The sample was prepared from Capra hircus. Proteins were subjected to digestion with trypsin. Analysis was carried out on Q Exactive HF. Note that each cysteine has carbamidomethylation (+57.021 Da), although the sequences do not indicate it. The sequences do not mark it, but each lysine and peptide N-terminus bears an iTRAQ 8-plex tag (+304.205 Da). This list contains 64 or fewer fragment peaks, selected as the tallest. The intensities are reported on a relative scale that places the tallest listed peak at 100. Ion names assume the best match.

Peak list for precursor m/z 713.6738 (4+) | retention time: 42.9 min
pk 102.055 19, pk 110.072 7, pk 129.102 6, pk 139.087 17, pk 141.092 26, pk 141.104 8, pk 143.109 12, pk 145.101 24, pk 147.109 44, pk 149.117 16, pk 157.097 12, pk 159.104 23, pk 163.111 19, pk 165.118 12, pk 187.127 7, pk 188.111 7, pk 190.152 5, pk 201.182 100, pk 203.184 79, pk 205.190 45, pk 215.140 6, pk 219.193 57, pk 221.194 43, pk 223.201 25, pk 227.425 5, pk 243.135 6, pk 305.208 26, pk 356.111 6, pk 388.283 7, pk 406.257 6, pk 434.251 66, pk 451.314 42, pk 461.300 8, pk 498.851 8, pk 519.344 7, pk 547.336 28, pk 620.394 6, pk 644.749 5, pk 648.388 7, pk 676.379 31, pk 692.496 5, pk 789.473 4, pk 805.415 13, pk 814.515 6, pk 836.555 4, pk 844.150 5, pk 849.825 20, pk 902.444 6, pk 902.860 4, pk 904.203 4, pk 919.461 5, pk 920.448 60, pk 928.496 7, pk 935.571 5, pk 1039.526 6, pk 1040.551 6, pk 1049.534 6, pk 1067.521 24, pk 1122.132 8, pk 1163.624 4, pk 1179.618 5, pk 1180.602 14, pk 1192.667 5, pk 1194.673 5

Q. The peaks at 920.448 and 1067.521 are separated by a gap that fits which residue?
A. It works out to 147.073, which fits phenylalanine (F) (residue mass 147.068).

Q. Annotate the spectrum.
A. 434.251 is b1, 920.448 is b5, 451.314 is y1, 676.379 is b3, 547.336 is b2, 1067.521 is b6, 102.055 is immonium E, 1180.602 is b7, 805.415 is b4, 498.851 is y3(2+), 648.388 is a3, 928.496 is b10(2+), 519.344 is a2, 902.444 is b5-H2O, 1039.526 is a6, 406.257 is a1, 620.394 is y5(2+), 644.749 is y8(3+), 1192.667 is b12-NH3(2+), 789.473 is IKNE internal, 836.555 is y6(2+)

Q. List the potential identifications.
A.
  ELEEDFIKNELKK	very strong

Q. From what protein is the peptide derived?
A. Coactosin-like protein (A0A8C2XV70), residues 288 to 300 (other genes whose proteins hold it: 1).

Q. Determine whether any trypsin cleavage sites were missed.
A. 2, after K8 and K12.

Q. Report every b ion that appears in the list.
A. b1, b2, b3, b4, b5, b6, b7 and b10.